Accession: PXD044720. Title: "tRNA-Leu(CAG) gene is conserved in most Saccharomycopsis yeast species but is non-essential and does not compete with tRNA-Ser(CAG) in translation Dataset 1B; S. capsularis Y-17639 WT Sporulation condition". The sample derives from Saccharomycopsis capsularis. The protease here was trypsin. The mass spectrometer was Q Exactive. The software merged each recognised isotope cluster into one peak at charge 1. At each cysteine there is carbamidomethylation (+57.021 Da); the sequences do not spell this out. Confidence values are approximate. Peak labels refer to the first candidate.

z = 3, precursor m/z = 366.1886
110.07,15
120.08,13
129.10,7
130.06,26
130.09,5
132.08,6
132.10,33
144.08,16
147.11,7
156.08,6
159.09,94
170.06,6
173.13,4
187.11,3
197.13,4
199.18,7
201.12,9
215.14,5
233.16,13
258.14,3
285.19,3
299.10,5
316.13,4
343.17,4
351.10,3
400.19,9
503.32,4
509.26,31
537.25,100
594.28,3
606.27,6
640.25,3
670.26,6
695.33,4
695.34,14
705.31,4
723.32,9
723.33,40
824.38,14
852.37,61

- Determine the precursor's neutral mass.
  Result 1095.544 Da; calc: (m/z − 1.00728) × 3.

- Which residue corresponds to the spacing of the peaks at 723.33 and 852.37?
  The gap equals 129.04 and corresponds to glutamate (E), which has a residue mass of 129.04.

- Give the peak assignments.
  y1 at 132.10, b3 at 343.17, b4 at 400.19, b5 at 537.25, b6 at 723.33, b7 at 852.37, a5 at 509.26, a6 at 695.34, a7 at 824.38, int(WE) at 316.13, H immonium at 110.07, W immonium at 159.09

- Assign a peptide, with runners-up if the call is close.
  - RGEGHWEIL - 0.99

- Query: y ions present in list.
  y1.

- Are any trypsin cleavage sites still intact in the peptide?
  1; cleavage was missed after R1.

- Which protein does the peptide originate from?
  Plasma membrane ATPase (DASC09_048750, A0AAV5QTI6, Saccharomycopsis crataegensis), residues 501 to 509.